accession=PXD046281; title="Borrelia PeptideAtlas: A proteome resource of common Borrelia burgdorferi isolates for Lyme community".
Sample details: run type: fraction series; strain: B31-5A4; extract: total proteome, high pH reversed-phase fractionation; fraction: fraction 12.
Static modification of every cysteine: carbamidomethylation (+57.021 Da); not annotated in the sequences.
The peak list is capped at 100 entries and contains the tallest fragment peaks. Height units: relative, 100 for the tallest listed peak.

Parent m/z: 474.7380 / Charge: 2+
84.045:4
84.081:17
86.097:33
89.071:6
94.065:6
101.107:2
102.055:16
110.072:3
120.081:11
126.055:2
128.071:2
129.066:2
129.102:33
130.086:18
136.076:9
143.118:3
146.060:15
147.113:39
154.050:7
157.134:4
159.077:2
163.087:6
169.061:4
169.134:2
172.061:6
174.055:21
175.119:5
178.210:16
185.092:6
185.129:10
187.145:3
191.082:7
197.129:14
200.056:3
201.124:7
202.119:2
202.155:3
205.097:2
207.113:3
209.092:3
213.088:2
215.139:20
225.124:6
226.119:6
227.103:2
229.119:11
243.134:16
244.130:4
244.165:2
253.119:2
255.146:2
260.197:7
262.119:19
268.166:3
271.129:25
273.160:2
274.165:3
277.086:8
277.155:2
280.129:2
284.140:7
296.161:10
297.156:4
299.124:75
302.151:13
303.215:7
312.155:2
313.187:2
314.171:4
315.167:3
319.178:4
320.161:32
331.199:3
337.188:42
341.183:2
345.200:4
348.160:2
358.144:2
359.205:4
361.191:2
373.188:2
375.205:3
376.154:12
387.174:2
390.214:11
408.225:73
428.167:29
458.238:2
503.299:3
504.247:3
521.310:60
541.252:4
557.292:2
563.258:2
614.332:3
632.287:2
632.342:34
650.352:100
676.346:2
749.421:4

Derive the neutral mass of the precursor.
It comes to 947.461 Da, via (m/z − 1.00728) × 2.

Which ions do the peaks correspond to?
147.113 is y1 +K, 408.225 is y4 +GGF, 521.310 is y5 +I, 185.129 is b2 +LA, 129.102 is y1-H2O, 130.086 is y1-NH3, 277.155 is y2-NH3, 390.214 is y4-H2O, 157.134 is a2, 262.119 is GGF internal, 375.205 is IGGF internal, 84.081 is immonium K-NH3, 86.097 is immonium L/I, 101.107 is immonium K, 120.081 is immonium F, 136.076 is immonium Y

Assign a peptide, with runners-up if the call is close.
LAY(ph)IGGFK [confident, 99%]

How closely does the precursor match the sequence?
The theoretical m/z is 474.7332, which gives an error of +10.2 ppm.

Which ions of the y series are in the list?
y1, y4 and y5.

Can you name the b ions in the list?
b2.